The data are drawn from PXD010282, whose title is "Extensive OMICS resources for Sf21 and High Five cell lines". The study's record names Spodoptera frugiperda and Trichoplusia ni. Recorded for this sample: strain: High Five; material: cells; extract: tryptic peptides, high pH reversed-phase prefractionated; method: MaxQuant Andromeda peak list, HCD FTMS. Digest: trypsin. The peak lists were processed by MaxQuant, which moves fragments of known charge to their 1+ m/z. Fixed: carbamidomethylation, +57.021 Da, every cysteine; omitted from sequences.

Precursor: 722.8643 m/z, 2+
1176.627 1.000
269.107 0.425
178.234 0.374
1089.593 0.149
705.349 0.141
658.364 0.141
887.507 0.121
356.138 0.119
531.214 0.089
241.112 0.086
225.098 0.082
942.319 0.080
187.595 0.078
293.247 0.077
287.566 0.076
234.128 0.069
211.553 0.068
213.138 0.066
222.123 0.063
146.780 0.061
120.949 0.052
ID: MHSTTTQAIEIGR, 90%
Modifications: none
Chemical formula: C59H101N19O21S
Explained intensity: 58%
Bond coverage: 3 of 12
Protein match: Zinc phosphodiesterase ELAC protein 2 (LOC113492130, A0A7E5VAF5)
Organism: Trichoplusia ni
Fragment annotation: [(887.507, "y8"), (1089.593, "y10 +TT"), (1176.627, "y11 +S"), (269.107, "b2 +MH"), (356.138, "b3 +S"), (241.112, "a2"), (225.098, "internal-HS")]